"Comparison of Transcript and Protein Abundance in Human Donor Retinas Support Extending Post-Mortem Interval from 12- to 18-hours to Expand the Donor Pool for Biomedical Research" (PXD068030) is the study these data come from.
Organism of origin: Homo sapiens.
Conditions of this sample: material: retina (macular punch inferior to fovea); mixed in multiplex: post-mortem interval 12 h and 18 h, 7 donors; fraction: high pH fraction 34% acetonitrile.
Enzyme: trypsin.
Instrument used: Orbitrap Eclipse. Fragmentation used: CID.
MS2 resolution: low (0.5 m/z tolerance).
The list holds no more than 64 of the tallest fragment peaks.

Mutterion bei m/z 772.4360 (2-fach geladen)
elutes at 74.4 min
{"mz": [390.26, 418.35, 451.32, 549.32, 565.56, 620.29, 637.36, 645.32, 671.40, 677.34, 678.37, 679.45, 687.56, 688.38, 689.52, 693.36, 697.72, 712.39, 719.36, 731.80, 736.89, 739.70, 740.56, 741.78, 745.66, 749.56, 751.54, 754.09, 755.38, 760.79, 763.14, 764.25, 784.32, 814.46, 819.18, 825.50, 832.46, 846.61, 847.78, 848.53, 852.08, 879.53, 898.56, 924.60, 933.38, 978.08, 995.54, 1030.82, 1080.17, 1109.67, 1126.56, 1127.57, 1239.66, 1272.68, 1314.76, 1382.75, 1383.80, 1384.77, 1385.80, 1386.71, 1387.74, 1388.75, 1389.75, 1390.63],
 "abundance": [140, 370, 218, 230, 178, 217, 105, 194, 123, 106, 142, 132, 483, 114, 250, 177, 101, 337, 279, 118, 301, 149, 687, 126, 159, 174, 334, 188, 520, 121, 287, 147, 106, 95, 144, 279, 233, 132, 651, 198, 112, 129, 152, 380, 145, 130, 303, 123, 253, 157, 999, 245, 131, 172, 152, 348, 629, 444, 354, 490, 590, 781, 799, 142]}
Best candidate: [+304.2071]-IMYIVGQYPR
Conf.: very high
Modified residues: a TMTpro tag on the N-terminus | Elemental formula: C66[13C]7H115N15[15N]2O17S | Calculated mass: 1542.8553 Da | Matched intensity: 25% | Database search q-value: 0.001 | Species: Homo sapiens | Cleavage: one end was not made by the enzyme | Residues whose order the peaks leave open: G6-Q7, P9-R10
What each peak is:
y5: 620.29
y6: 719.36
y7: 832.46
y8: 995.54
y9: 1126.56
b1: 418.35
b2: 549.32
b3: 712.39
b4: 825.50
b5: 924.60
b7: 1109.67
b8: 1272.68
a1: 390.26
y9 M+1: 1127.57